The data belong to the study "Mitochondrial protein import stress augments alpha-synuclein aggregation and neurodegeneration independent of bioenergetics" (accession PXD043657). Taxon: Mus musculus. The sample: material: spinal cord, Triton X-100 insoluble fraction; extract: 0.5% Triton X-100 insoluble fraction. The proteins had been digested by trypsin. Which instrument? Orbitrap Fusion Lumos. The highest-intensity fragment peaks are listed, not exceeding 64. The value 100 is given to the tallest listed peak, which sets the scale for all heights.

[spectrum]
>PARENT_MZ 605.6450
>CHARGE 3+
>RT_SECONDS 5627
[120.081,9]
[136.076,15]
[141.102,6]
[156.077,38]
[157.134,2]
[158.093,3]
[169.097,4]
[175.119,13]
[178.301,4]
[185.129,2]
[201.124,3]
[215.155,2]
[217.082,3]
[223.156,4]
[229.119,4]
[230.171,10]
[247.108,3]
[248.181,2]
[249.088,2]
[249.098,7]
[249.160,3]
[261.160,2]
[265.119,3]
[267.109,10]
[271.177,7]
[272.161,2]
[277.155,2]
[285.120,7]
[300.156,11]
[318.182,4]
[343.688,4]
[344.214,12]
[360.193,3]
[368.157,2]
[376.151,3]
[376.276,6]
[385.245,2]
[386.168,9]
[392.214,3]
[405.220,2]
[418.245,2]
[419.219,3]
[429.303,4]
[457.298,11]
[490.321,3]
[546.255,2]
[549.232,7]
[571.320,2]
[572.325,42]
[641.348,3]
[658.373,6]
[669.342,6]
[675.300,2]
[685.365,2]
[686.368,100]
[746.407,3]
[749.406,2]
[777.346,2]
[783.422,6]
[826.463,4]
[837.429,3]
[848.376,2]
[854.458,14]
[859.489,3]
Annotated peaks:
mz,ion
156.08,y(1)
285.12,y(2)
386.17,y(3)
549.23,y(4)
777.35,y(6)
848.38,y(7)
344.21,b(1)
457.30,b(2)
572.33,b(3)
686.37,b(4)
783.42,b(5)
854.46,b(6)
267.11,y(2)-H2O
368.16,y(3)-H2O
669.34,b(4)-NH3
837.43,b(6)-NH3
429.30,a(2)
658.37,a(4)
826.46,a(6)
141.10,int. PA-CO
157.13,int. AI-CO
169.10,int. PA
185.13,int. AI
201.12,int. ID-CO
229.12,int. ID
247.11,int. YT-H2O
249.16,int. IY-CO
265.12,int. YT
277.16,int. IY
300.16,int. IAD
136.08,imm. Y
230.17,whole tag
Interpretation: [+229.1629]-NIDNPAIADIYTEH
Certainty: very strong
Chemical formula: C77[13C]4H124N19[15N]O27; Cleavages seen: 12 of 13; Observed mass: 1813.913 Da; Order not shown by the fragments: D9-I10